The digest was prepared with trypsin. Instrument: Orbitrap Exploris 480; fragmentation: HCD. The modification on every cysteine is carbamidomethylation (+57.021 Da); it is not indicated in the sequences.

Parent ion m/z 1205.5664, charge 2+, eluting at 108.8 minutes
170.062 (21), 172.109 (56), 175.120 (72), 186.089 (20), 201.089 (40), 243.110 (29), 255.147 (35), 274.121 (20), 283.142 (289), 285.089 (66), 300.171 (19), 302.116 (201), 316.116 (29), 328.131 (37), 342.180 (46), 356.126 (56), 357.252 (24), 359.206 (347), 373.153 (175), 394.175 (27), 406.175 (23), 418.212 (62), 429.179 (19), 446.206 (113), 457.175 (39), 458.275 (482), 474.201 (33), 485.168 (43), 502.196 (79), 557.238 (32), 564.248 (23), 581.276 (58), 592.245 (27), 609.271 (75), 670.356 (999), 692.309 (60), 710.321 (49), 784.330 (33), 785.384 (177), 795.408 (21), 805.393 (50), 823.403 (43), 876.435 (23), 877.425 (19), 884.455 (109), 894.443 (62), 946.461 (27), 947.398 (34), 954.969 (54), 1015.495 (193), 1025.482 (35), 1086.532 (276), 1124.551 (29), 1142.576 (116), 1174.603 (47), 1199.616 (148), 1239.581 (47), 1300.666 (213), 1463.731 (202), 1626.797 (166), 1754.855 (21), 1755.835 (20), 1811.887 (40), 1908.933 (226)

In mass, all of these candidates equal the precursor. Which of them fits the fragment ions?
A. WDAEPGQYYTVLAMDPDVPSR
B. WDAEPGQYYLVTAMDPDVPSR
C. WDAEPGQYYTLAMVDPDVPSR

Candidate C: WDAEPGQYYTLAMVDPDVPSR. For the b and y ions, the match counts are 18 for A, 17 for B and 21 for C.

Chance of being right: 0.99
Fragment assignments: 175.120 is y1, 186.089 is int(GQ), 201.089 is int(AE), 274.121 is a2, 283.142 is int(PGQ), 302.116 is b2, 316.116 is int(DAE), 342.180 is y3-NH3, 359.206 is y3, 373.153 is b3, 446.206 is int(PGQY), 458.275 is y4, 474.201 is a4, 502.196 is b4, 609.271 is int(PGQYY), 670.356 is y6, 710.321 is int(PGQYYT), 784.330 is b7, 785.384 is y7, 805.393 is y14-NH3++, 884.455 is y8, 946.461 is y17-NH3++, 947.398 is b8, 954.969 is y17++, 1015.495 is y9, 1086.532 is y10, 1199.616 is y11, 1300.666 is y12, 1463.731 is y13, 1626.797 is y14, 1754.855 is y15, 1811.887 is y16, 1908.933 is y17